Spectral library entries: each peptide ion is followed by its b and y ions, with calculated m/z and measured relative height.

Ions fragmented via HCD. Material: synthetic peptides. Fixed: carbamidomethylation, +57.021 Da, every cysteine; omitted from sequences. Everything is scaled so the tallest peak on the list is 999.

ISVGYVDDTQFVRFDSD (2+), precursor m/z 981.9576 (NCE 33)
```
> 134.04; 10 "y1"
> 201.12; 430 "b2"
> 221.08; 30 "y2"
> 300.19; 30 "b3"
> 357.21; 150 "b4"
> 483.17; 30 "y4"
> 520.28; 70 "b5"
> 619.34; 30 "b6"
> 639.27; 569 "y5"
> 722.32; 20 "y12^2"
> 734.37; 10 "b7"
> 738.34; 230 "y6"
> 885.41; 360 "y7"
> 1013.47; 210 "y8"
> 1114.52; 559 "y9"
> 1229.54; 450 "y10"
> 1344.57; 999 "y11"
> 1443.64; 769 "y12"
> 1480.74; 20 "b13"
> 1606.70; 170 "y13"
> 1663.72; 390 "y14"
> 1762.79; 70 "y15"
> 1849.82; 40 "y16"
```

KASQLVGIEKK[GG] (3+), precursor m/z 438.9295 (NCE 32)
```
> 200.14; 30 "b2"
> 264.66; 30 "b5^2"
> 316.19; 40 "y4^2"
> 389.25; 340 "y2"
> 394.24; 30 "y6^2"
> 415.23; 370 "b4"
> 518.29; 350 "y3"
> 528.31; 839 "b5"
> 627.38; 70 "b6"
> 631.38; 250 "y4"
> 684.40; 170 "b7"
> 688.40; 999 "y5"
> 787.47; 120 "y6"
```

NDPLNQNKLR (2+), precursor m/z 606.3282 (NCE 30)
```
> 175.12; 50 "y1"
> 230.08; 60 "b2"
> 288.20; 20 "y2"
> 327.13; 40 "b3"
> 386.72; 30 "y6^2"
> 443.27; 20 "y7^2"
> 491.79; 999 "y8^2"
> 530.34; 30 "y4"
> 549.31; 70 "y9^2"
> 658.40; 40 "y5"
> 772.44; 120 "y6"
> 885.53; 30 "y7"
> 982.58; 150 "y8"
```

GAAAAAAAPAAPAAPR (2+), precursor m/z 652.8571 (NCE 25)
```
> 200.10; 40 "b3"
> 271.14; 100 "b4"
> 272.17; 30 "y2"
> 342.18; 190 "b5"
> 375.72; 20 "y8^2"
> 413.21; 250 "b6"
> 484.25; 370 "b7"
> 511.30; 90 "y5"
> 555.29; 330 "b8"
> 582.34; 20 "y6"
> 652.34; 30 "b9"
> 653.37; 50 "y7"
> 723.38; 10 "b10"
> 750.43; 999 "y8"
> 794.42; 30 "b11"
> 821.46; 300 "y9"
> 892.50; 230 "y10"
> 963.54; 150 "y11"
> 1034.57; 60 "y12"
```

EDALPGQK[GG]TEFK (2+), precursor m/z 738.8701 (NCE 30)
```
> 147.11; 30 "y1"
> 245.08; 170 "b2"
> 294.18; 60 "y2"
> 316.11; 609 "b3"
> 429.20; 40 "b4"
> 524.27; 30 "y4"
> 524.77; 749 "y8^2"
> 581.32; 60 "y9^2"
> 766.41; 40 "y5"
> 894.47; 20 "y6"
> 951.49; 90 "y7"
> 1048.54; 999 "y8"
> 1161.63; 20 "y9"
```

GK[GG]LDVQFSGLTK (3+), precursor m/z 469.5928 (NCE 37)
```
> 147.11; 360 "y1"
> 248.16; 949 "y2"
> 264.64; 70 "b4^2"
> 300.17; 410 "b2"
> 314.18; 70 "b5^2"
> 326.69; 20 "y6^2"
> 361.24; 160 "y3"
> 413.25; 290 "b3"
> 418.27; 549 "y4"
> 505.30; 999 "y5"
> 528.28; 599 "b4"
> 580.31; 30 "b10^2"
> 627.35; 400 "b5"
> 652.37; 899 "y6"
> 755.40; 90 "b6"
> 780.43; 110 "y7"
> 879.49; 30 "y8"
> 994.52; 30 "y9"
```

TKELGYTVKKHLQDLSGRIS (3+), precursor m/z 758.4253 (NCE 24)
```
> 230.15; 590 "b2"
> 359.19; 409 "b3"
> 472.28; 272 "b4"
> 519.29; 91 "y5"
> 529.30; 91 "b5"
> 563.30; 318 "y10^2"
> 574.84; 91 "b10^2"
> 627.35; 182 "y11^2"
> 632.37; 272 "y6"
> 643.37; 91 "b11^2"
> 691.40; 227 "y12^2"
> 692.36; 136 "b6"
> 699.91; 363 "b12^2"
> 740.93; 182 "y13^2"
> 747.40; 182 "y7"
> 763.94; 182 "b13^2"
> 791.46; 272 "y14^2"
> 793.41; 45 "b7"
> 821.45; 182 "b14^2"
> 872.99; 318 "y15^2"
> 875.46; 227 "y8"
> 877.99; 91 "b15^2"
> 892.48; 91 "b8"
> 901.50; 908 "y16^2"
> 958.04; 681 "y17^2"
> 988.54; 136 "y9"
> 1022.56; 999 "y18^2"
> 1125.60; 91 "y10"
> 1148.67; 91 "b10"
```

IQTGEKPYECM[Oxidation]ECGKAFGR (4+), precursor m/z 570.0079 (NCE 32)
```
> 175.12; 40 "y1"
> 232.14; 90 "y2"
> 242.15; 370 "b2"
> 289.67; 20 "y5^2"
> 318.18; 30 "y6^2"
> 343.20; 30 "b3"
> 379.21; 130 "y3"
> 398.20; 150 "y7^2"
> 411.17; 10 "y10^3"
> 450.25; 330 "y4"
> 462.72; 40 "y8^2"
> 536.24; 70 "y9^2"
> 540.89; 90 "y13^3"
> 578.34; 60 "y5"
> 583.59; 160 "y14^3"
> 616.25; 180 "y10^2"
> 626.60; 10 "y15^3"
> 635.36; 250 "y6"
> 645.61; 150 "y16^3"
> 679.29; 759 "y17^3"
> 680.78; 120 "y11^2"
> 682.63; 30 "b17^3"
> 701.64; 10 "b18^3"
> 721.98; 70 "y18^3"
> 762.31; 140 "y12^2"
> 795.39; 230 "y7"
> 810.83; 999 "y13^2"
> 874.88; 80 "y14^2"
> 924.44; 110 "y8"
> 939.40; 20 "y15^2"
> 967.91; 40 "y16^2"
> 1071.47; 20 "y9"
> 1231.50; 30 "y10"
> 1360.54; 20 "y11"
```